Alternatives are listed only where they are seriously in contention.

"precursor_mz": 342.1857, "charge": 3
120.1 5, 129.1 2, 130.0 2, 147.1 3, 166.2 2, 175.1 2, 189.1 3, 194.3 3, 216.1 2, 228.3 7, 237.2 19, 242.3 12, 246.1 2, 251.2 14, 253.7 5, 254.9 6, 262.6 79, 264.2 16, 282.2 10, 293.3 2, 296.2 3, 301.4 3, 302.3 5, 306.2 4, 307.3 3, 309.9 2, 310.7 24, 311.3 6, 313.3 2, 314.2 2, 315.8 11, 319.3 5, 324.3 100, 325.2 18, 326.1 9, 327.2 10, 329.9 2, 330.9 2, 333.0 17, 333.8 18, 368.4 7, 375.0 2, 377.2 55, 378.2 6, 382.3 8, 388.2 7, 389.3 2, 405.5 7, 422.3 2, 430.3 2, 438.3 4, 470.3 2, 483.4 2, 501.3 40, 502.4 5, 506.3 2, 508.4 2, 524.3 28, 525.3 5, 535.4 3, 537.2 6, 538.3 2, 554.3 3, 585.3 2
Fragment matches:
m/z 377.2: y3
m/z 524.3: y4
m/z 262.6: y4^2+
m/z 319.3: y5^2+
m/z 216.1: b2
m/z 388.2: b4
m/z 501.3: b5
m/z 251.2: b5^2+
m/z 382.3: b7^2+
m/z 483.4: b5-H2O
m/z 242.3: b5-H2O^2+
m/z 315.8: b6-H2O^2+
m/z 120.1: imm F
m/z 378.2: y3 13C
m/z 389.3: b4 13C
m/z 502.4: b5 13C
m/z 525.3: y4 13C
Proposed sequence: SKATLFDSR (prob. 0.99)
PTMs: none | Theoretical neutral mass: 1023.5349 Da | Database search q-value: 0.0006

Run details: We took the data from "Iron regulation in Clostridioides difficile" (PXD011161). The sample under study is from Clostridioides difficile 050-P50-2011. Sample details: material: cells (cytoplasmic proteome); genotype: wild type; treatment: low iron; dose: 0.2 µM iron; time: exponential growth phase; medium: Clostridium difficile minimal medium (CDMM). The proteins had been digested by trypsin. Data were collected with CID fragmentation on LTQ Orbitrap Elite. Expect fragment mass errors of up to 0.5 m/z.